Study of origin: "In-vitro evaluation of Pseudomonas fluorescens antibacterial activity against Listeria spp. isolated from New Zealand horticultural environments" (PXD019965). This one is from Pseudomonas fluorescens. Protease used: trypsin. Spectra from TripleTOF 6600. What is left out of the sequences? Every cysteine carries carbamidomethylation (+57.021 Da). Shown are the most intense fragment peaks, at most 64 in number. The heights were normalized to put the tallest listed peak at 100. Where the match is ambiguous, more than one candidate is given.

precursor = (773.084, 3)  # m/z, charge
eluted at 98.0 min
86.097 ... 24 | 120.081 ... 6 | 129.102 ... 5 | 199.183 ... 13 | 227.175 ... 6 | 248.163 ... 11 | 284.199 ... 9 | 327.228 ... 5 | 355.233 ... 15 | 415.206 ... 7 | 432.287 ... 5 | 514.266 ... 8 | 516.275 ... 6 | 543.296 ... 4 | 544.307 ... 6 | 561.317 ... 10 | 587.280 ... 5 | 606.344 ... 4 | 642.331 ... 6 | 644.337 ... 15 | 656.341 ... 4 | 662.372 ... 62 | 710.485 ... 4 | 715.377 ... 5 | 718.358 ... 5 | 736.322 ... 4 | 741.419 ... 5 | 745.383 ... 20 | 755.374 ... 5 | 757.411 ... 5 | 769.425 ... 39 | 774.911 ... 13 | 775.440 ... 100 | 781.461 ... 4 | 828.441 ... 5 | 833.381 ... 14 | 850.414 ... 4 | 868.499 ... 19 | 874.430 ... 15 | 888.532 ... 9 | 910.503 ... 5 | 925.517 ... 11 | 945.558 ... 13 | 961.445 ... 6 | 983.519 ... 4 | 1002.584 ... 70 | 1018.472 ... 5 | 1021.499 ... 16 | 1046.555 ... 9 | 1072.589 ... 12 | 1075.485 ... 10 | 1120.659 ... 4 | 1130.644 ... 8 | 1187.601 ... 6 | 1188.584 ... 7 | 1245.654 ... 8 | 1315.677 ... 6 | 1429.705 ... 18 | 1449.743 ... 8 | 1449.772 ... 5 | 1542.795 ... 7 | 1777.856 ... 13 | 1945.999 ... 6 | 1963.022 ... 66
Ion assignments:
y2 248.163
y4 432.287
y5 561.317
y6 662.372
y8 888.532
y9 945.558
y10 1002.584
y11 1130.644
y12 1245.654
y14 1449.772
y15++ 774.911
y19 1963.022
b2 227.175
b3 284.199
b4 355.233
b8 769.425
b9 868.499
b10 925.517
b11 1072.589
b12 1187.601
b13 1315.677
b15 1429.705
b16 1542.795
y1-H2O 129.102
y5-NH3 544.307
y19-NH3 1945.999
a2 199.183
internal PPGYV 514.266
L/I immonium 86.097
F immonium 120.081
Proposed peptides:
- LIGAPPGYVGFDQGGLLTEAITK, probability 99%
Calculated monoisotopic mass: 2316.2365 Da
Share of listed intensity explained: 59%
Backbone bonds with an ion: 16 of 22
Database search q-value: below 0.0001
Measured neutral mass: 2316.230 Da
Order not fixed by the main ion series: P5-Y8, A20-I21, T22-K23